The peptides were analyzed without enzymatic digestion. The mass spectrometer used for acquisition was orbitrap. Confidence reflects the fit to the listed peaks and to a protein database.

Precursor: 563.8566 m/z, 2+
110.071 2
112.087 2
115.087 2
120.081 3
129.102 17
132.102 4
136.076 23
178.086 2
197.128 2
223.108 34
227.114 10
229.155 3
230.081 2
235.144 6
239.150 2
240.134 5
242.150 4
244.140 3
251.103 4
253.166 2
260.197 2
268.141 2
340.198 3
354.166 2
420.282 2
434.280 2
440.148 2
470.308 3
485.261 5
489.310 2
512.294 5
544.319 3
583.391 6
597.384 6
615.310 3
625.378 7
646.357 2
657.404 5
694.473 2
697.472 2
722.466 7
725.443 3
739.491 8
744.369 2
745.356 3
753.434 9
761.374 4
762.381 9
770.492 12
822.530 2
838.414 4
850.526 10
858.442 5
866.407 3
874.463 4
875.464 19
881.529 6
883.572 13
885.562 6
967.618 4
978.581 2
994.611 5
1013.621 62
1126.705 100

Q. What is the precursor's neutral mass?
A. The value is 1125.699 Da, the product of (m/z − 1.00728) and 2.

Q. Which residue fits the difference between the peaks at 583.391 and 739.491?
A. For a gap of 156.100, the match is arginine (R), with residue mass 156.101.

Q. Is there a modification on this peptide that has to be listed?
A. No, nothing to report.

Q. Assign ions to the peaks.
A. 112.087 is R-NH3 immonium | 132.102 is y1 | 227.114 is b2-NH3 | 242.150 is y2-H2O | 244.140 is b2 | 340.198 is b3-NH3 | 434.280 is b7++ | 470.308 is b4 | 544.319 is y4 | 583.391 is b5 | 657.404 is y5 | 722.466 is b6-NH3 | 739.491 is b6 | 770.492 is y6 | 850.526 is b7-NH3 | 883.572 is y7 | 978.581 is b8-NH3 | 1126.705 is prec

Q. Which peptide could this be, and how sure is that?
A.
1. SRILLRQQL 0.99
Another precursor seems to contribute: IRQNIQKIL (2+), giving 512.294 is b4 | 625.378 is b5 | 753.434 is b6 | 881.529 is b7 | 994.611 is b8